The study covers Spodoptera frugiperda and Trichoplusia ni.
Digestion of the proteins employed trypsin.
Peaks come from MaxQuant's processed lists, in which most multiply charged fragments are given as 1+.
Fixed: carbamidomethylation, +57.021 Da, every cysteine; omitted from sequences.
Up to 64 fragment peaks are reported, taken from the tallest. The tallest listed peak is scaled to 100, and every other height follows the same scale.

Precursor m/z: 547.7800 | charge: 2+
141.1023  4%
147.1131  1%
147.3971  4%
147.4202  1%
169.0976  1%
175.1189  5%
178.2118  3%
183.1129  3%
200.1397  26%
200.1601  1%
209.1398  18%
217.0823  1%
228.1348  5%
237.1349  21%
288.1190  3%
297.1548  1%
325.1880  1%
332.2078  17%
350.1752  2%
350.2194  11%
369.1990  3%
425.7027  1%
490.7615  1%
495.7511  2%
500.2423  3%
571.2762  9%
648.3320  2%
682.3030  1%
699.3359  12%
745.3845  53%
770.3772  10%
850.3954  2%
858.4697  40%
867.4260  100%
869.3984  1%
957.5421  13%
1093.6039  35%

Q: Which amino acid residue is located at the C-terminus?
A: Arginine, i.e. R.

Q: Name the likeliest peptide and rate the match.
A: NLPAQAMGHR
Probability correct: 0.99
Other candidates: nothing close

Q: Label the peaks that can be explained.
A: y1 at 175.1189, y3 at 369.1990, y4 at 500.2423, y5 at 571.2762, y6 at 699.3359, y6++ at 350.1752, y7 at 770.3772, y8 at 867.4260, y9++ at 490.7615, b2 at 228.1348, b3 at 325.1880, y6-NH3 at 682.3030, y8-NH3 at 850.3954, y8-NH3++ at 425.7027, a2 at 200.1397, PA-CO internal at 141.1023, PA internal at 169.0976, PAQ internal at 297.1548

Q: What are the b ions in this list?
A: b2 and b3.

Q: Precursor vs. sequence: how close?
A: We calculate m/z 547.7798, so the error is +0.3 ppm.

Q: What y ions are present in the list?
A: y1, y3, y4, y5, y6, y7, y8 and y9.